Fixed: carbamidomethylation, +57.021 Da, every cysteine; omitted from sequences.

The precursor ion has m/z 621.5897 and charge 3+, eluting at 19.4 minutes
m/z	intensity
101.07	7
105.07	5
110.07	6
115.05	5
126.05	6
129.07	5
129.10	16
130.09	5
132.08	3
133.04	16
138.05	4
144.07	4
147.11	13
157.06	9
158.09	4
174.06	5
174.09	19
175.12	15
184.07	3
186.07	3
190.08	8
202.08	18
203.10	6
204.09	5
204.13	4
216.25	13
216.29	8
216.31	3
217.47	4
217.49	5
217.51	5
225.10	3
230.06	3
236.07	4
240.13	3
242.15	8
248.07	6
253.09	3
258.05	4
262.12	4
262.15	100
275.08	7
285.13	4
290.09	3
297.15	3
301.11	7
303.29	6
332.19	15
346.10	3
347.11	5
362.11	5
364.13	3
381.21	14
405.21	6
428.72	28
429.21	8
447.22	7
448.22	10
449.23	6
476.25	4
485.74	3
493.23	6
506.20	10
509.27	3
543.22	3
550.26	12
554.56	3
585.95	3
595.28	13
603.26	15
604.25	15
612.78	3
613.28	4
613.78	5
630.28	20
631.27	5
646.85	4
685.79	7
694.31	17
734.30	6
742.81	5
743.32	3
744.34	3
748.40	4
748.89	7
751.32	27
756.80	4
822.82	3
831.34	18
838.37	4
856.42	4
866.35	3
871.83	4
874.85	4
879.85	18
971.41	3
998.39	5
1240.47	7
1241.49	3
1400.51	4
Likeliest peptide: NSCNQCNEPRPEDSR
P(correct): 99%
Lower-ranked matches: none
PTMs: only the fixed ones
Formula: C69H111N27O30S2
Calculated monoisotopic mass: 1861.7432 Da
Error: +2.2 ppm
Explained intensity: 48%
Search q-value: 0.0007
Protein: TATA-binding protein-associated factor 2N (TAF15, Q92804)
Residues the ladder does not order: P9-R10, P11-D13
What each peak is:
101.07,imm(Q)
133.04,imm(C(cam))
158.09,y1-17
174.09,a2
175.12,y1
184.07,b2-18
202.08,b2
230.06,internal SC-18
248.07,internal SC
262.15,y2
275.08,internal CN
362.11,b3
428.72,y7^2
493.23,y8^2
550.26,y9^2
554.56,y13^3
595.28,internal PRPED
603.26,y5
630.28,y10^2
685.79,y11-17^2
694.31,y11^2
742.81,y12-17^2
751.32,y12^2
822.82,y13-17^2
831.34,y13^2
856.42,y7
866.35,y14-17^2
874.85,y14^2

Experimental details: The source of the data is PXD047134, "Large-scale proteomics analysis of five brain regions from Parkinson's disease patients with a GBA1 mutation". The sample originates from Homo sapiens. The sample: material: brain tissue; clinical group: idiopathic Parkinson's disease. Enzymatic digestion was performed using trypsin. MS2 spectra: HCD, acquired on Q Exactive HF.